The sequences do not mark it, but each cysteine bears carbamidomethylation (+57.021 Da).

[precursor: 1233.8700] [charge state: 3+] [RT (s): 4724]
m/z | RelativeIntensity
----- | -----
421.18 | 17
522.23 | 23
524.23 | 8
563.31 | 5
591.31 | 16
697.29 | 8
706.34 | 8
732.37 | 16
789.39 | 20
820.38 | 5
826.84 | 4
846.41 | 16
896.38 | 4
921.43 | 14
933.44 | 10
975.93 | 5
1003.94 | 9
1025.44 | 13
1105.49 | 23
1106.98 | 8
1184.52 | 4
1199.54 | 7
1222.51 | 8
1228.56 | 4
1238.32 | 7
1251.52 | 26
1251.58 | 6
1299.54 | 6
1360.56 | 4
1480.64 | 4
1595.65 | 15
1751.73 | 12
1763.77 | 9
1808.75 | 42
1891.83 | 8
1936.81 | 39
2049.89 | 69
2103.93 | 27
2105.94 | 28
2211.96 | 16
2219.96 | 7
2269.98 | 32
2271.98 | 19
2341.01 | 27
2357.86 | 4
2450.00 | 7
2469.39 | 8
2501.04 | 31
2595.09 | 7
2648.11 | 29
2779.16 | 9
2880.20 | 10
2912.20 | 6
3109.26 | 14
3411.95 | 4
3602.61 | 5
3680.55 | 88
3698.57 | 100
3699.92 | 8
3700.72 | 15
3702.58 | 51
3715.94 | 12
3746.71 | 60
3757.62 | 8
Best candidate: VYGSAIDNTMFCAGYLQGGVDSCQGDSGGPLTCNK
How sure: almost certain, 99%
Formula: C153H235N43O56S4 | Precursor error: +3.7 ppm | Intensity explained: 51% | Cleavages seen: 23 of 34 | Residues whose order the peaks leave open: V1-I6, G19-V20, C23-Q24, G25-D26, P30-L31, C33-K35
Fragment annotation:
421.18 → y3
522.23 → y4
563.31 → a6
591.31 → b6
697.29 → y13^2
706.34 → b7
732.37 → y6
789.39 → y7
820.38 → b8
846.41 → y8
921.43 → b9
933.44 → y9
1025.44 → y20^2
1105.49 → y11
1106.98 → y21^2
1199.54 → b11
1595.65 → y15
1751.73 → y17
1763.77 → b16
1808.75 → y18
1891.83 → b17
1936.81 → y19
2049.89 → y20
2219.96 → b21
2269.98 → y22
2341.01 → y23
2450.00 → b23-17
2501.04 → y24
2595.09 → b24
2648.11 → y25
2779.16 → y26
2880.20 → y27
3109.26 → y29

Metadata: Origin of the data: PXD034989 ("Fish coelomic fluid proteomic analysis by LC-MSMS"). The sample was digested using trypsin. The measurements were made on timsTOF Pro.